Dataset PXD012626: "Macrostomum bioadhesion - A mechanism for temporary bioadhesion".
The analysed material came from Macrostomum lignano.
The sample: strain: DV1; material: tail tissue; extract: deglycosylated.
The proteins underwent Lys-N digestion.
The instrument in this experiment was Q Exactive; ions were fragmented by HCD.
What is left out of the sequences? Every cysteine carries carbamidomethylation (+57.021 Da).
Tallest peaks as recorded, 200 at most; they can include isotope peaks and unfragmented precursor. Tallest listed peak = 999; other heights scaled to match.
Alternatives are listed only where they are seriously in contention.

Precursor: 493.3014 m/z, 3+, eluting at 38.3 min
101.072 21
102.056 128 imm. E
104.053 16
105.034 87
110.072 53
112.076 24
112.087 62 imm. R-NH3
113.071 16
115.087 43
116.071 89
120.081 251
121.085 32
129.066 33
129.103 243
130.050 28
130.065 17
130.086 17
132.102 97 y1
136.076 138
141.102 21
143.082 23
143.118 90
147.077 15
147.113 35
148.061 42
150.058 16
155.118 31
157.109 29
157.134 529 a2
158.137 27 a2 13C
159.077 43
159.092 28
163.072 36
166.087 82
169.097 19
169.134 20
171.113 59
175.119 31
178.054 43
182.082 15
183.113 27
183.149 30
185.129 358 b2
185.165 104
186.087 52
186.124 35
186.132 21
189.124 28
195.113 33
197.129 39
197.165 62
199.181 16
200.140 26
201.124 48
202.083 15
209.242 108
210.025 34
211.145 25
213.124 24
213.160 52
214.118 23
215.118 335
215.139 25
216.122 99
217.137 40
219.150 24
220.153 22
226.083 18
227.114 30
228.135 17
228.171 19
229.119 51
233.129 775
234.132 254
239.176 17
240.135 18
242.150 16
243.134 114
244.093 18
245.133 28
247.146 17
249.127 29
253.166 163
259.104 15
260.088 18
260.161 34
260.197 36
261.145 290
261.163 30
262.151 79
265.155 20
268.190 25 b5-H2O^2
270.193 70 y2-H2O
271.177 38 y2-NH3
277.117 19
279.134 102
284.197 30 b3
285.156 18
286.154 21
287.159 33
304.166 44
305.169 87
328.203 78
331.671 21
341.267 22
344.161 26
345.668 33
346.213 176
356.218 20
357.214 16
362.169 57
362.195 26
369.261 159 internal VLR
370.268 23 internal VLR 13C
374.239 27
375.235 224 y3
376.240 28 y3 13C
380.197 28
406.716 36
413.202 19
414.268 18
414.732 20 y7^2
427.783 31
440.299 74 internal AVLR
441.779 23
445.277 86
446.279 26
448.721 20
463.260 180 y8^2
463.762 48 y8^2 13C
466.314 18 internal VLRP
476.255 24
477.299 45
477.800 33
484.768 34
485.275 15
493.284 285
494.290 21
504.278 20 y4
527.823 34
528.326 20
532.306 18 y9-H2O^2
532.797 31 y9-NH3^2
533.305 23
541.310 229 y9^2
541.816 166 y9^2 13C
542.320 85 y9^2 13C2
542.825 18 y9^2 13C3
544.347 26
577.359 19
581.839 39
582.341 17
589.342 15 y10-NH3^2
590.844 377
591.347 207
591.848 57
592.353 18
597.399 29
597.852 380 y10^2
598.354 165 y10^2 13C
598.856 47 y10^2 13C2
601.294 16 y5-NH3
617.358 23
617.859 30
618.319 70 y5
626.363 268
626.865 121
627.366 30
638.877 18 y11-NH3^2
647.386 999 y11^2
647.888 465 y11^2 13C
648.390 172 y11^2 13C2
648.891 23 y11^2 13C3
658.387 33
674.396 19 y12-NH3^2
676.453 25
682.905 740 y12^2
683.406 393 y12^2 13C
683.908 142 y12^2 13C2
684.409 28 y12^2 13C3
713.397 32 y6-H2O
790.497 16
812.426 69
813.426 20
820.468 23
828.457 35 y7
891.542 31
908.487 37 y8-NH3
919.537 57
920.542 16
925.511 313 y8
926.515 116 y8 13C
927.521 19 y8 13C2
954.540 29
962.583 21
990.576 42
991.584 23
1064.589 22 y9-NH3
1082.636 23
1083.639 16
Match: LAVLRPPLNESRL (secure)
Molecular formula: C66H116N20O18
Precursor error: +3.2 ppm
Precursor neutral mass: 1476.882 Da
Peptide ends: one end was not made by the enzyme